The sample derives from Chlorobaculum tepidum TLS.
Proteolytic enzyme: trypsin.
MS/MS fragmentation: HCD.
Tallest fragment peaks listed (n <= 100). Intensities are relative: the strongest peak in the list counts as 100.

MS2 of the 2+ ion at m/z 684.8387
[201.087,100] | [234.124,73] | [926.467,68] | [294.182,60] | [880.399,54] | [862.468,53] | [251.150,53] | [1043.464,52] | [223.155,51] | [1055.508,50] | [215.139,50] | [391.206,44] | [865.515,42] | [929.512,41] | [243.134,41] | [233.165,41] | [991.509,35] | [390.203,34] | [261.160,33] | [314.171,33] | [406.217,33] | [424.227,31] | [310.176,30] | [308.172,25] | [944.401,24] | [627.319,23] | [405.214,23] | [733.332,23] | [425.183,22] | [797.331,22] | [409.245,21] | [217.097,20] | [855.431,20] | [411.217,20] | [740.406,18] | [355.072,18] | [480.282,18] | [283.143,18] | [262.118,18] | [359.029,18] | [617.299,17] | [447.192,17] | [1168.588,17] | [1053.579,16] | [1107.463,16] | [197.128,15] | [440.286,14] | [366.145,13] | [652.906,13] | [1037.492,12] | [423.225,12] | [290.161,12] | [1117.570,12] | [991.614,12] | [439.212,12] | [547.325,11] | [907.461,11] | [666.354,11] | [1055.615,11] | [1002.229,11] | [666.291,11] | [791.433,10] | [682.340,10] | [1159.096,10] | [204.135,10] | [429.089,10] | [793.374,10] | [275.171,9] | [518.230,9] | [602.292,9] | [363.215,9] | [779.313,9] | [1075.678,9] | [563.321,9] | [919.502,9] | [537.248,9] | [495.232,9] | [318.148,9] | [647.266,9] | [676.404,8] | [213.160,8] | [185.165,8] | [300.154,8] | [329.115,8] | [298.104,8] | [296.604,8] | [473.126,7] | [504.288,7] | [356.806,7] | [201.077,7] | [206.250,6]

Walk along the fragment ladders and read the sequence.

The precursor, m/z 684.8387 with charge state 2+, has neutral mass 1367.663 Da.

Reading from the C-terminal end, the y series starts at water plus a proton (19.018):
y2 310.176: +291.158 = a gap, perhaps K + Y
y3 409.245: +99.069 = V
y4 480.282: +71.037 = A
y5 627.319: +147.037 = M(+15.99)
y6 740.406: +113.087 = L/I
y7 855.431: +115.025 = D
y8 926.467: +71.036 = A
y9 1055.508: +129.041 = E
y10 1168.588: +113.080 = L/I
Mass difference, last y ion to MH+: 200.08 = a gap, perhaps A + E

b series, N-terminal end first, starting from the mass of a proton (1.007):
b2 201.087: +200.080 = a gap, perhaps A + E, or C + P
b3 314.171: +113.084 = L/I

So far the sequence reads {200.080}LEADLM[Oxidation]AV{291.158}, with masses in place of the unread parts. L = Leu or Ile.

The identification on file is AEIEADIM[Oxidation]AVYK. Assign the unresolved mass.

200.080: AE, 200.080 by calculation
291.158: YK, 291.158 by calculation
Whole peptide: calculated 1367.664 Da, measured 1367.663.

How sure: 0.99
Ion assignments: 201.087 [b(2)], 926.467 [y(8)], 862.468 [y(8)-CH4SO], 1055.508 [y(9)], 991.509 [y(9)-CH4SO], 314.171 [b(3)], 310.176 [y(2)], 627.319 [y(5)], 409.245 [y(3)], 855.431 [y(7)], 740.406 [y(6)], 480.282 [y(4)], 447.192 [ADIM[Oxidation] internal], 1168.588 [y(10)], 1037.492 [y(9)-H2O], 791.433 [y(7)-CH4SO], 563.321 [y(5)-CH4SO], 318.148 [M[Oxidation]AV internal], 676.404 [y(6)-CH4SO], 300.154 [ADI internal]